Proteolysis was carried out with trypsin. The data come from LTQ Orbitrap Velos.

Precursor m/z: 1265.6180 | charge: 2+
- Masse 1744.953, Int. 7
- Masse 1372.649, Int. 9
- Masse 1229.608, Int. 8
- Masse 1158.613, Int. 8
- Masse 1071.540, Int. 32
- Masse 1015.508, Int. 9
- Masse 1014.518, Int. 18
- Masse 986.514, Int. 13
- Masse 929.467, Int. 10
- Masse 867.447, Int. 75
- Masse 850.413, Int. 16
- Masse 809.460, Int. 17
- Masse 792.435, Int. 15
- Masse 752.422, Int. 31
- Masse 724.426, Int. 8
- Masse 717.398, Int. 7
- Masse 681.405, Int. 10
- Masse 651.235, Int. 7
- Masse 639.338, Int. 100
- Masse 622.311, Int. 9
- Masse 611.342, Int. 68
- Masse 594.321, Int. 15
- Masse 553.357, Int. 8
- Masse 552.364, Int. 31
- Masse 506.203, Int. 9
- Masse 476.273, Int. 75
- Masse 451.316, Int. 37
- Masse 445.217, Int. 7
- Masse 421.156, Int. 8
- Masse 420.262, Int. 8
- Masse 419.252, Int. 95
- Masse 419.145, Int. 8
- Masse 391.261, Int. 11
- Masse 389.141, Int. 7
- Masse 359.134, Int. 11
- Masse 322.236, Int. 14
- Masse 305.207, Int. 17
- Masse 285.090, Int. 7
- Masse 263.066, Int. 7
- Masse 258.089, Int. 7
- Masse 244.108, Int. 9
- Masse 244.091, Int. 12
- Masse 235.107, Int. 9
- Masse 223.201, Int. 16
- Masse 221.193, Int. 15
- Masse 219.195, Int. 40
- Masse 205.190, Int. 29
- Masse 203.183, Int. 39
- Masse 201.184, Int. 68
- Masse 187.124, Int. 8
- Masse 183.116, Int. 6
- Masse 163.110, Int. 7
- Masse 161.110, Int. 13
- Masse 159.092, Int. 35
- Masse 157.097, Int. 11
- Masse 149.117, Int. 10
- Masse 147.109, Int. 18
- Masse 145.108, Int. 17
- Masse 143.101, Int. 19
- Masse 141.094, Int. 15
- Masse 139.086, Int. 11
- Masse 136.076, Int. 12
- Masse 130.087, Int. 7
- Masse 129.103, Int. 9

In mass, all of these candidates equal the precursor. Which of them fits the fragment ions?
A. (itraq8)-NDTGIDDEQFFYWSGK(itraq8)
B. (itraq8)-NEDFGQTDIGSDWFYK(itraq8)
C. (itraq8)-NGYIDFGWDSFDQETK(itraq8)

The peptide is (itraq8)-NGYIDFGWDSFDQETK(itraq8) (C). Totals of matched b and y ions: 2 for A, 2 for B and 12 for C.

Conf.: 99%
Labelled peaks: 451.32 -> y1, 552.36 -> y2, 681.41 -> y3, 809.46 -> y4, 419.25 -> b1, 476.27 -> b2, 639.34 -> b3, 752.42 -> b4, 867.45 -> b5, 1014.52 -> b6, 1071.54 -> b7, 1372.65 -> b9, 792.44 -> y4-NH3, 622.31 -> b3-NH3, 850.41 -> b5-NH3, 391.26 -> a1, 611.34 -> a3, 724.43 -> a4, 235.11 -> internal-SF, 244.09 -> internal-DQ, 244.11 -> internal-GW, 359.13 -> internal-GWD, 389.14 -> internal-WDS, 506.20 -> internal-DFGW, 136.08 -> Y immonium, 159.09 -> W immonium